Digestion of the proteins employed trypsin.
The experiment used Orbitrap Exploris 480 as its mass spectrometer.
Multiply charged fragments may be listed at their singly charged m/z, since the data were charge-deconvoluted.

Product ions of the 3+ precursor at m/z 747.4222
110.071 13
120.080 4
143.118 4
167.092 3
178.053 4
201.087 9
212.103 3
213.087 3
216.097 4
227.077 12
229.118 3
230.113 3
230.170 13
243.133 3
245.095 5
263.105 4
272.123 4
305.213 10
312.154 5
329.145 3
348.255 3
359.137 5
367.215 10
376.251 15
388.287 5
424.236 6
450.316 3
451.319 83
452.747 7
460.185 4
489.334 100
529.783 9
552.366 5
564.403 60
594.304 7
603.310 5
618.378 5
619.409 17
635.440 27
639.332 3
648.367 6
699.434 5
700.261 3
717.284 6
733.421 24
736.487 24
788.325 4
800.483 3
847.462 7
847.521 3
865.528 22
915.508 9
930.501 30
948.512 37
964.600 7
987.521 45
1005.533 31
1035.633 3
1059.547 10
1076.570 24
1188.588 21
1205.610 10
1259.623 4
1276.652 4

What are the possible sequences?
[+304.2071]-ALPM[+15.9949]NTGAEAVETAIK[+304.2071]
Certainty: firm

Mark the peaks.
451.319,y1
564.403,y2
635.440,y3
736.487,y4
865.528,y5
964.600,y6
1035.633,y7
376.251,b1
489.334,b2
733.421,b4
847.462,b5
948.512,b6
1005.533,b7
1076.570,b8
1205.610,b9
1276.652,b10
847.521,y5-H2O
930.501,b6-H2O
987.521,b7-H2O
1059.547,b8-NH3
1188.588,b9-NH3
1259.623,b10-NH3
348.255,a1
201.087,AE internal
212.103,TGA-H2O internal
216.097,NT internal
229.118,VE internal
230.113,TGA internal
245.095,PM[+15.9949] internal
272.123,AEA internal
329.145,GAEA internal
359.137,PM[+15.9949]N internal
460.185,PM[+15.9949]NT internal
305.213,tag ion

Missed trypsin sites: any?
Zero.

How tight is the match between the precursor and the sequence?
Error in ppm: +3.1 (calculated m/z 747.4199).

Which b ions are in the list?
b1, b2, b4, b5, b6, b7, b8, b9 and b10.

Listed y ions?
y1, y2, y3, y4, y5, y6 and y7.